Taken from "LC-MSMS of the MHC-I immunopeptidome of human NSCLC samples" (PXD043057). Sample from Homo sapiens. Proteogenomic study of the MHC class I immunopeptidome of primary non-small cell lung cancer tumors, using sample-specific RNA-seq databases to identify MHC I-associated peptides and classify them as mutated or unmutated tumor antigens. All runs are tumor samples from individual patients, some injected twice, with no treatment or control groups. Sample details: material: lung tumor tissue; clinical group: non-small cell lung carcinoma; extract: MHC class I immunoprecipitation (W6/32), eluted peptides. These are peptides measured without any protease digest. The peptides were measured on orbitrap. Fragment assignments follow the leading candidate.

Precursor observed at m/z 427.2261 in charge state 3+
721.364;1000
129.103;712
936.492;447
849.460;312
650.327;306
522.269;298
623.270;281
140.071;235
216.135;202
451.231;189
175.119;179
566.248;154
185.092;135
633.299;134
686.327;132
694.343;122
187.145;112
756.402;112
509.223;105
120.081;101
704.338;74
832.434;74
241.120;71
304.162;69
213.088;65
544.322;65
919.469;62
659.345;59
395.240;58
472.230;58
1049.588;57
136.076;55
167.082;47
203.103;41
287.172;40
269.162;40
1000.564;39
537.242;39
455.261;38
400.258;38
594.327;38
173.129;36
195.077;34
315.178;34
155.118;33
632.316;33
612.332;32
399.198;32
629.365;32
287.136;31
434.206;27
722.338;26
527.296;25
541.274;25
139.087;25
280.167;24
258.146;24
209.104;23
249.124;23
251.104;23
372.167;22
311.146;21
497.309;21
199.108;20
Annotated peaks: y(6) (721.364), y(8) (936.492), y(7) (849.460), y(5) (650.327), y(4) (522.269), internal SK (216.135), y(3) (451.231), y(1) (175.119), y(5)-NH3 (633.299), immonium F (120.081), y(6)-NH3 (704.338), y(7)-NH3 (832.434), y(2) (304.162), b(2)-H2O (213.088), y(8)-NH3 (919.469), a(2) (203.103), internal SKA (287.172), internal SKA-H2O (269.162), internal ISKA (400.258), y(5)-H2O (632.316), b(6)-H2O (612.332), y(2)-NH3 (287.136), y(3)-NH3 (434.206)
Peptide call: ETISKAQAFER 99%
Intensity explained: 54%
Cleavages seen: 8 of 10
Source protein: Zinc finger FYVE domain-containing protein 16 (ZFYVE16, Q7Z3T8)
Order not fixed by the main ion series: E1-I3